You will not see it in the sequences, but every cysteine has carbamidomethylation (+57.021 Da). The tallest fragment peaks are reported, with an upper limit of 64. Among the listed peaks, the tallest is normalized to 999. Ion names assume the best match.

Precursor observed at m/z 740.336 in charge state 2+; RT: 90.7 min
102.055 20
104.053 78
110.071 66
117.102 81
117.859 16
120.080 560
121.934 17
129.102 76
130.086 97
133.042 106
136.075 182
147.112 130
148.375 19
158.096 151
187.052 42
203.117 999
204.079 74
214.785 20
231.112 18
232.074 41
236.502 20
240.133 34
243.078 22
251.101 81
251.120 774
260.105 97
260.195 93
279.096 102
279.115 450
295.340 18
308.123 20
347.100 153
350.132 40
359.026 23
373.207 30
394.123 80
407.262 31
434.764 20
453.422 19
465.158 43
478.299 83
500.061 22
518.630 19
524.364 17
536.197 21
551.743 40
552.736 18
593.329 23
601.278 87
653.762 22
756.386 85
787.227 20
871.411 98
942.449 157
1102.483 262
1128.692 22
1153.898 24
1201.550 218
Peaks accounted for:
  147.11 y1
  260.20 y2
  407.26 y3
  478.30 y4
  593.33 y5
  756.39 y6
  871.41 y7
  942.45 y8
  1102.48 y9
  551.74 y9^2
  1201.55 y10
  601.28 y10^2
  279.12 b2
  129.10 y1-H2O
  130.09 y1-NH3
  251.12 a2
  204.08 internal-CA-CO
  232.07 internal-CA
  251.10 internal-DY-CO
  260.11 internal-VC
  279.10 internal-DY
  347.10 internal-CAD
  350.13 internal-ADY
  394.12 internal-DYD
  465.16 internal-ADYD
  104.05 imm M
  120.08 imm F
  133.04 imm C(cam)
  136.08 imm Y
Candidate peptides:
- FMVCADYDAFIK	99%
PTMs: only the fixed ones
Calculated mass: 1478.6574 Da
Cleavages seen: 10 of 11
Source protein: Alpha-1,4 glucan phosphorylase (bma-pygl-1, A0A0K0JKZ9)
Measured neutral mass: 1478.657 Da

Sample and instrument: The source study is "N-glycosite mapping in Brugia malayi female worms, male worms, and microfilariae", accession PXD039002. The material is from Brugia malayi. Recorded for this sample: material: whole worms; time: adult female; treatment: PNGase F deglycosylation in 18O water; extract: total tryptic peptides (no enrichment). Proteins were digested with trypsin. MS/MS on Q Exactive, fragmentation by HCD.